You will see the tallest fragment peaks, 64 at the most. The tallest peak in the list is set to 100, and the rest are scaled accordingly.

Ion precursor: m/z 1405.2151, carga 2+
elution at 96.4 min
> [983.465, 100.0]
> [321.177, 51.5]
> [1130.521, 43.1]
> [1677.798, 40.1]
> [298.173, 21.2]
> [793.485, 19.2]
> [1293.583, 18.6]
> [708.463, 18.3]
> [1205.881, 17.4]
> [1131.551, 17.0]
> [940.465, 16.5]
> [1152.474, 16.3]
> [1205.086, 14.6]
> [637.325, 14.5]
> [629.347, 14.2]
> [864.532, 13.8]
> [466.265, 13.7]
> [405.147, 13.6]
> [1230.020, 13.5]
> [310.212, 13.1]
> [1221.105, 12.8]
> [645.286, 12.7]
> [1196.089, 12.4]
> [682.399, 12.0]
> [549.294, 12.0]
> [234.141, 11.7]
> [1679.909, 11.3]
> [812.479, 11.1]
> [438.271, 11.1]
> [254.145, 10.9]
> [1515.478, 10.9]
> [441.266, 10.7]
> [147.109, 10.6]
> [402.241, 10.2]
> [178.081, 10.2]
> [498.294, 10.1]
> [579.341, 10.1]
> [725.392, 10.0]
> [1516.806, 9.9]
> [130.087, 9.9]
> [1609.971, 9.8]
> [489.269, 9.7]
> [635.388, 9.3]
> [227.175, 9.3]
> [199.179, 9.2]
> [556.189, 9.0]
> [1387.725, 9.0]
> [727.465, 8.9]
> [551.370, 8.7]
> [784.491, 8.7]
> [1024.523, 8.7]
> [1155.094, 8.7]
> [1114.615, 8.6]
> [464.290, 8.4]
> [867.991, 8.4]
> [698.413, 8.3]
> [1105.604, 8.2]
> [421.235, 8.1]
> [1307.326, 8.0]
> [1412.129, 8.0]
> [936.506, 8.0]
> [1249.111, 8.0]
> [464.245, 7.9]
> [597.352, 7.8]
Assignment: LLSSPVTLASYGDVLYFPSYDTVSSK, probability 0.90
Modifications: none; Theoretical neutral mass: 2808.4109 Da; Error: +1.7 ppm; Intensity explained: 49%; Bond coverage: 11 of 25; Measured neutral mass: 2808.416 Da
Fragment ions: 130.087 y1-NH3; 199.179 a2; 227.175 b2; 234.141 y2; 298.173 int. PVT; 321.177 y3; 402.241 y4-H2O; 498.294 b5; 579.341 b6-H2O; 597.352 b6; 698.413 b7; 793.485 b8-H2O; 864.532 b9-H2O; 983.465 y9; 1114.615 b11-H2O; 1130.521 y10; 1196.089 y22-H2O^2+; 1205.086 y22^2+; 1293.583 y11; 1516.806 b15; 1677.798 y15; 1679.909 b16

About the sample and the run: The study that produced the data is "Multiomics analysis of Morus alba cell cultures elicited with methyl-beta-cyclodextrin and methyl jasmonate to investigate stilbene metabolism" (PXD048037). Source species: Morus alba. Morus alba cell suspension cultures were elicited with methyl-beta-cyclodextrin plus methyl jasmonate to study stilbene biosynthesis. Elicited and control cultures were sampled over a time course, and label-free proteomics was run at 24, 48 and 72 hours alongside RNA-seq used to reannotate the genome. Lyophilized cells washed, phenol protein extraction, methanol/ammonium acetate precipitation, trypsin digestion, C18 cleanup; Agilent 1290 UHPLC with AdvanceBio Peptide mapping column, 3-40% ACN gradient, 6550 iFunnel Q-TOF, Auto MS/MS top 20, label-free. Sample conditions: material: suspension culture cells; extract: total protein, phenol extraction, tryptic digest. Enzyme used for proteolysis: trypsin. How were the spectra acquired? On 6550 iFunnel Q-TOF LC/MS, using CID.